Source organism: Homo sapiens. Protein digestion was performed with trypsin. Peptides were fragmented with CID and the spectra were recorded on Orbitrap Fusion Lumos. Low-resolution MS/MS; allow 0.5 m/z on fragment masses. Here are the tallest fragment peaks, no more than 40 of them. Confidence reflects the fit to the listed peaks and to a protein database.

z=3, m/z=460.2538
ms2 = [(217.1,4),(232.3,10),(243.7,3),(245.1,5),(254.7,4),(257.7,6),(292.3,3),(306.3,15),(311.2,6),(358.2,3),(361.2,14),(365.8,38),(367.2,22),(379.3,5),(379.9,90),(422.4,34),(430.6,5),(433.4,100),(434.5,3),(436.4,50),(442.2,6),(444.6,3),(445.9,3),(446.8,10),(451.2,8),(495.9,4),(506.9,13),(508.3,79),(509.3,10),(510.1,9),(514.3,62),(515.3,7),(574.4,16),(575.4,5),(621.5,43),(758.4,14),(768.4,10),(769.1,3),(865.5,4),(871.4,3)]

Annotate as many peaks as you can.
232.3 y2; 361.2 y3; 508.3 y4; 254.7 y4 2+; 621.5 y5; 311.2 y5 2+; 768.4 y6; 865.5 y7; 433.4 y7 2+; 506.9 y8 2+; 367.2 b1; 514.3 b2; 257.7 b2 2+; 306.3 b3 2+; 758.4 b4; 379.9 b4 2+; 871.4 b5; 436.4 b5 2+; 574.4 b7 2+; 509.3 y4 M+1; 515.3 b2 M+1

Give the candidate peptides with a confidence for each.
[TMT6plex]-HFPFIFEGR
Assignment confidence: confident

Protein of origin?
Matrix metalloproteinase-9 (MMP9, P14780), residues 231 to 239.

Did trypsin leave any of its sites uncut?
Zero.

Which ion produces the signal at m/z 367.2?
The peak at m/z 367.2 belongs to b1, i.e. the first residue (H), charge 1+.

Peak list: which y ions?
y2, y3, y4, y5, y6, y7 and y8.